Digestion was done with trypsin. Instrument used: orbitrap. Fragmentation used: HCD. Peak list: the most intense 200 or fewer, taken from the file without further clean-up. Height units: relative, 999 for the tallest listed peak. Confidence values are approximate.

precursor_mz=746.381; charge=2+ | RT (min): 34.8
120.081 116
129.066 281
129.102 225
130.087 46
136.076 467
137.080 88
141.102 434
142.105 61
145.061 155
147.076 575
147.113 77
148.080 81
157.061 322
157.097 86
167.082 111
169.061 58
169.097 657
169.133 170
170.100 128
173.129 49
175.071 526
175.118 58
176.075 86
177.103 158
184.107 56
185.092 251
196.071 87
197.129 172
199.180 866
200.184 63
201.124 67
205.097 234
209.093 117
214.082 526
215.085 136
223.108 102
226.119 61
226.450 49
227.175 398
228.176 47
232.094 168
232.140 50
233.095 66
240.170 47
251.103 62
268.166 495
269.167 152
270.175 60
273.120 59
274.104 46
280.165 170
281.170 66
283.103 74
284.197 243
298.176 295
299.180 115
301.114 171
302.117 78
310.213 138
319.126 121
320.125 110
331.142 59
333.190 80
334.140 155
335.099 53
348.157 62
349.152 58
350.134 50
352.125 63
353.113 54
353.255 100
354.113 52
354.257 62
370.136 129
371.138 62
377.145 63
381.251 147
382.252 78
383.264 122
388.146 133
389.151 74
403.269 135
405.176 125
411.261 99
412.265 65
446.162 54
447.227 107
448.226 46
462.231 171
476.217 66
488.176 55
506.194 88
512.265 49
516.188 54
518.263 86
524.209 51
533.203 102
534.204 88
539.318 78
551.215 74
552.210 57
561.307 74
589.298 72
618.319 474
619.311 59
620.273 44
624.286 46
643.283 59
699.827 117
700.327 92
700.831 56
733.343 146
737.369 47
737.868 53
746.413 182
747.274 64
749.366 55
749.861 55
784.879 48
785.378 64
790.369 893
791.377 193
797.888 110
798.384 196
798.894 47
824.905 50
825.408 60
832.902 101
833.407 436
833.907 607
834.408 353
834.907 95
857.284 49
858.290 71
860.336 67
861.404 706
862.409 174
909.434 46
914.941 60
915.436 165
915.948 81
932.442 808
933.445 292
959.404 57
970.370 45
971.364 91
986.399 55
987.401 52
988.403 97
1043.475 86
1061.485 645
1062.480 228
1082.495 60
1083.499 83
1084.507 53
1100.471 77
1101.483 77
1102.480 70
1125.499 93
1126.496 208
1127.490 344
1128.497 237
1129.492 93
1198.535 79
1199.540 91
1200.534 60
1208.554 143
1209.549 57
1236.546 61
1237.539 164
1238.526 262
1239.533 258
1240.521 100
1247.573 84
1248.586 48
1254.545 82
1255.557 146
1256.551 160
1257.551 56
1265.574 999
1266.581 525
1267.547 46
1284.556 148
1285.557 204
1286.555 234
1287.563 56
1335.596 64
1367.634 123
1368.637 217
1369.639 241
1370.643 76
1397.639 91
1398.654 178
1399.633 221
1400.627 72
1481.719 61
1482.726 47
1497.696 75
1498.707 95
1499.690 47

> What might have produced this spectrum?
LIGFEAAGDGVETGR
Certainty: 90%

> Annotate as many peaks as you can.
1265.574 y13, 790.369 y8, 199.180 a2, 932.442 y10, 861.404 y9, 1061.485 y11, 1266.581 y13+i, 618.319 y6, 227.175 b2, 933.445 y10+i, 284.197 b3, 1062.480 y11+i, 791.377 y8+i, 862.409 y9+i, 301.114 internal AGDG, 462.231 y4, 334.140 internal GFE, 733.343 y7, 1208.554 y12, 405.176 internal GFEA, 120.081 imm. F, 1043.475 y11-H2O, 1247.573 y13-H2O, 333.190 y3, 302.117 internal AGDG+i, 200.184 a2+i, 348.157 internal FEA, 175.118 y1, 1209.549 y12+i, 737.868 parent-NH3²⁺, 232.140 y2, 1248.586 y13-H2O+i, 737.369 parent-H2O²⁺, 228.176 b2+i, 624.286 y13-H2O²⁺

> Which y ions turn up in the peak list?
y1, y2, y3, y4, y6, y7, y8, y9, y10, y11, y12 and y13.